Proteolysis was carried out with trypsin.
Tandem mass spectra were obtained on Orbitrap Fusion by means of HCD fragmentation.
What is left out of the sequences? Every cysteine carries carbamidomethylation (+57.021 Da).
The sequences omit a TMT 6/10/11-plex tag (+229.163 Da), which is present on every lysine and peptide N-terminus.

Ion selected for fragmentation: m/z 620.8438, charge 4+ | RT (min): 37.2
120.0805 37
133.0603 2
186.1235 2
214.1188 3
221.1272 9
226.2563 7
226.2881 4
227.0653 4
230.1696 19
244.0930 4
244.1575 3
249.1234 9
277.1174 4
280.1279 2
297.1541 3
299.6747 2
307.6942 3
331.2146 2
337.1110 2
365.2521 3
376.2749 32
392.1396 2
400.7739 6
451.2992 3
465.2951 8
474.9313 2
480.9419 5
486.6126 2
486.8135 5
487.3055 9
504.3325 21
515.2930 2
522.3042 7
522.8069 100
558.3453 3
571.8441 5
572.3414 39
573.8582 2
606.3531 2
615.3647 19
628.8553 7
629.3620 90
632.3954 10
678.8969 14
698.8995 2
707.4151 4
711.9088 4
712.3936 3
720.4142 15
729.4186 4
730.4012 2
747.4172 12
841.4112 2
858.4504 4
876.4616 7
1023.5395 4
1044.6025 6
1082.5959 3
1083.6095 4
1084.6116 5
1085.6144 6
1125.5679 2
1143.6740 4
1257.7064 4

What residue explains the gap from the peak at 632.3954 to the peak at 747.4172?
Observed 115.0218, residue mass 115.0269, matched to aspartate (D).

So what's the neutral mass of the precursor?
Subtract 1.00728 from the m/z and multiply the result by 4: 2479.346 Da.

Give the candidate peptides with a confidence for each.
KAAAEDVNVTFEDQQK, probability 99%

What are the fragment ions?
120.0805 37 F immonium
133.0603 2 n/a
186.1235 2 int(VN-CO)
214.1188 3 int(VN)
221.1272 9 int(TF-CO)
226.2563 7 n/a
226.2881 4 n/a
227.0653 4 n/a
230.1696 19 tag ion
244.0930 4 int(DQ)
244.1575 3 y2-NH3++
249.1234 9 int(TF)
277.1174 4 int(FE)
280.1279 2 n/a
297.1541 3 n/a
299.6747 2 n/a
307.6942 3 n/a
331.2146 2 n/a
337.1110 2 n/a
365.2521 3 b3++
376.2749 32 y1+
392.1396 2 n/a
400.7739 6 b4++
451.2992 3 n/a
465.2951 8 b5++
474.9313 2 n/a
480.9419 5 n/a
486.6126 2 n/a
486.8135 5 n/a
487.3055 9 y2-NH3+
504.3325 21 y2+
515.2930 2 n/a
522.3042 7 n/a
522.8069 100 b6++
558.3453 3 n/a
571.8441 5 n/a
572.3414 39 b7++
573.8582 2 n/a
606.3531 2 n/a
615.3647 19 y3-NH3+
628.8553 7 n/a
629.3620 90 b8++
632.3954 10 y3+
678.8969 14 b9++
698.8995 2 n/a
707.4151 4 n/a
711.9088 4 n/a
712.3936 3 n/a
720.4142 15 b10-H2O++
729.4186 4 b10++
730.4012 2 n/a
747.4172 12 y4+
841.4112 2 n/a
858.4504 4 y5-H2O+
876.4616 7 y5+
1023.5395 4 n/a
1044.6025 6 b6+
1082.5959 3 n/a
1083.6095 4 n/a
1084.6116 5 n/a
1085.6144 6 n/a
1125.5679 2 n/a
1143.6740 4 b7+
1257.7064 4 b8+

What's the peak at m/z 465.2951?
Ion: b5++. m/z: 465.2951. Corresponds to the first 5 residues (KAAAE), charge 2+.

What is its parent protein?
Prefoldin subunit 4 (PFDN4, Q9NQP4), residues 7 to 22.

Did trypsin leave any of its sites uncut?
Missed sites: 1, after K1.